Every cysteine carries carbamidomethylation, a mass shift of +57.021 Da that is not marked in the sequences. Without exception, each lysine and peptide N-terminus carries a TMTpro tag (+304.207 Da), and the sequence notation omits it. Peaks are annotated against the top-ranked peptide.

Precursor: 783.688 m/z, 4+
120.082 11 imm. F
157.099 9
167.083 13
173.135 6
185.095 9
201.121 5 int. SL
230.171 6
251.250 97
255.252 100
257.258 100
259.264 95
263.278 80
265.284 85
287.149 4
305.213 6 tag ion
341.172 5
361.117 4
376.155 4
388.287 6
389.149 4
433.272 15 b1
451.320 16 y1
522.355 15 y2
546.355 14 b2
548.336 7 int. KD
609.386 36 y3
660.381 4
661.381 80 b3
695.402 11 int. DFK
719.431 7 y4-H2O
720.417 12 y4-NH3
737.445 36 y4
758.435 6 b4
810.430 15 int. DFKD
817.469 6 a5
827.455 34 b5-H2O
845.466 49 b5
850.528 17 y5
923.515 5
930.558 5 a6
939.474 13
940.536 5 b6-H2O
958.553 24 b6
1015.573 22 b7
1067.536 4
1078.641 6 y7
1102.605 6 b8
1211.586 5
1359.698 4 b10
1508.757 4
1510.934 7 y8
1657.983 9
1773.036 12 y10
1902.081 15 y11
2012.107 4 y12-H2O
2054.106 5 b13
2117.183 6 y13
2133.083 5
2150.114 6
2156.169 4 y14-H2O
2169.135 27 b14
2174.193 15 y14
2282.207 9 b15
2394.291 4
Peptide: QIDPSLGSQEDFKDLLQSAK
Certainty: high, 99%
Bonds covered: 18 of 19

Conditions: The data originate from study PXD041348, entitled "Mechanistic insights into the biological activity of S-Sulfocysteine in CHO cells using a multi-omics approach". The biological material was derived from Cricetulus griseus. Conditions of this sample: run type: fraction series; strain: CHO-K1 GS; material: cells; extract: tryptic peptides, high pH reversed-phase fraction; fraction: fraction 3. The digestion used trypsin. Instrument = timsTOF Pro.